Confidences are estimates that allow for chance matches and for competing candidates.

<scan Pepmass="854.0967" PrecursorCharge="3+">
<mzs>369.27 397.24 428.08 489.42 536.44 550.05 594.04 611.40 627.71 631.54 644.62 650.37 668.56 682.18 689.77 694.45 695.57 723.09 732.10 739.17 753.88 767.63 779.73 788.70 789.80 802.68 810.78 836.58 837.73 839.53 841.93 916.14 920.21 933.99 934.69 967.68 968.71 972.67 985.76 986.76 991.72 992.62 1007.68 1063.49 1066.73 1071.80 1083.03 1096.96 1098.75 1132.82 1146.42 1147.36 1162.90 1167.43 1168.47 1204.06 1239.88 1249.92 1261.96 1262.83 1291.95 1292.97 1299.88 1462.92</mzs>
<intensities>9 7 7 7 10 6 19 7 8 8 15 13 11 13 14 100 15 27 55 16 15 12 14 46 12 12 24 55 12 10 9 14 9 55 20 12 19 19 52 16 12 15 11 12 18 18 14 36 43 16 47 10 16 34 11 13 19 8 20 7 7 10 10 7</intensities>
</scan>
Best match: SGSK[+8.0142]DFQDVVDLYIQYPDIVDK[+8.0142]
Probability: 90%
Modifications: a heavy SILAC label on K4 and a heavy SILAC label on K22 | Elemental formula: C103[13C]12H174N22[15N]4O39 | Explained intensity: 57% | Cleavages seen: 10 of 21 | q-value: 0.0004 | Protein: Ribulose-5-phosphate reductase (tarJ, A0A0H3K5U9) | Location: 282-303 | Organism: Staphylococcus aureus | Measured neutral mass: 2559.268 Da | Order not fixed by the main ion series: S1-V9, Q15-Y16, P17-I19
Fragment annotation:
y3 369.27
y6 694.45
y8 985.76
y9 1098.75
y9(2+) 550.05
y10 1261.96
y10(2+) 631.54
b9 972.67
b10 1071.80
b10(2+) 536.44
b11(2+) 594.04
b12 1299.88
b12(2+) 650.37
b13 1462.92
b13(2+) 732.10
b14(2+) 788.70
b16(2+) 933.99
b19(2+) 1096.96
b20(2+) 1146.42
b21(2+) 1204.06
y8-18 967.68
y8-17 968.71
b13-18(2+) 723.09
b14-18(2+) 779.73
y6 M+1 695.57
y8 M+1 986.76
y10 M+1 1262.83

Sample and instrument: The sample material stems from Staphylococcus aureus subsp. aureus str. Newman. Recorded for this sample: strain: Newman; material: cells; medium: chemically defined medium without methionine; treatment: methionine addition after methionine deprivation; dose: 10 mM methionine. enzyme=trypsin. Fragments were measured at unit resolution, so match them within 0.5 m/z.